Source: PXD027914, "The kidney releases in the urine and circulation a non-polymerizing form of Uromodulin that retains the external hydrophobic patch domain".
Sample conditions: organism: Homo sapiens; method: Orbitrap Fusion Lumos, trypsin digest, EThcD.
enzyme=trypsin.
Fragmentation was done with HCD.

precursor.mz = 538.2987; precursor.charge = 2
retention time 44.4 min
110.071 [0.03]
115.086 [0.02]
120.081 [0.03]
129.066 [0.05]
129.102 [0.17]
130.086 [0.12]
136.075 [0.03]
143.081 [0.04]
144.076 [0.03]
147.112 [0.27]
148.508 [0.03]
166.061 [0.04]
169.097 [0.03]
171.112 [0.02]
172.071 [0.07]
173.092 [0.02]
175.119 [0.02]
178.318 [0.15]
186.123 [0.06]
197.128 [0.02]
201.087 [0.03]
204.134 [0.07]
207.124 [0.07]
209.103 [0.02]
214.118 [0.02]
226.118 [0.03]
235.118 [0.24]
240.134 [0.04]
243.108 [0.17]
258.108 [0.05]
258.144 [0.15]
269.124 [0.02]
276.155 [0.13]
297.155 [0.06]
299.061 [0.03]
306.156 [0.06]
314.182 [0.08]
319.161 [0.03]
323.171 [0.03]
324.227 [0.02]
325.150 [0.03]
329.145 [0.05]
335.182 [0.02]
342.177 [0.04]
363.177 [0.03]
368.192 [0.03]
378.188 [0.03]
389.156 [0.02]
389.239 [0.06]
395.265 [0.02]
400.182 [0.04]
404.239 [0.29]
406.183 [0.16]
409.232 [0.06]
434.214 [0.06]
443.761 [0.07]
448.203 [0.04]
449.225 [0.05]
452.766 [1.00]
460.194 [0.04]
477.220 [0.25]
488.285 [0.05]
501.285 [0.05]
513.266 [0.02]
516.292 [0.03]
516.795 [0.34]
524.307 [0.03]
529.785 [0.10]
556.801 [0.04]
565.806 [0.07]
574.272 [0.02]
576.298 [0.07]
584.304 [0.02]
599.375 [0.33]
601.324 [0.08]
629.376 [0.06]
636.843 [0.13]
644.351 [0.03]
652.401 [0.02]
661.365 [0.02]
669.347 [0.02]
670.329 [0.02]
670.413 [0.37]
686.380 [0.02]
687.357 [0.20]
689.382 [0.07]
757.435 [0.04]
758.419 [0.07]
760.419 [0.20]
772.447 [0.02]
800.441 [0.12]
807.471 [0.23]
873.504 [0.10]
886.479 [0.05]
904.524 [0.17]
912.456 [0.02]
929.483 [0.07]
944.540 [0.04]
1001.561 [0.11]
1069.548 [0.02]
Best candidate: [+43.0058]-GAPHAPLLEK - probable, 85% / anything else - outside chance, 15%
Formula: C48H78N14O14 | Mass error: +0.6 ppm | Intensity explained: 61% | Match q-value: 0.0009 | Order not fixed by the main ion series: none
Assignments: imm. H at 110.071, y_1-H2O at 129.102, y_1-NH3 at 130.086, a_2 at 144.076, y_1 at 147.112, internal-AP at 169.097, b_2 at 172.071, internal-PH-CO at 207.124, internal-HA at 209.103, internal-PH at 235.118, y_2-H2O at 258.144, b_3 at 269.124, y_2 at 276.155, internal-APH at 306.156, internal-PLL at 324.227, a_4 at 378.188, y_3 at 389.239, internal-APLL at 395.265, y_7++ at 404.239, b_4 at 406.183, y_8-H2O++ at 443.761, a_5 at 449.225, y_8++ at 452.766, b_5 at 477.220, y_9++ at 488.285, internal-PHAPL at 516.292, precursor-NH3++ at 529.785, b_6 at 574.272, y_5 at 599.375, internal-PHAPLL at 629.376, y_6-H2O at 652.401, b_7-H2O at 669.347, y_6 at 670.413, b_7 at 687.357, a_8 at 772.447, b_8 at 800.441, y_7 at 807.471, y_8 at 904.524, b_9 at 929.483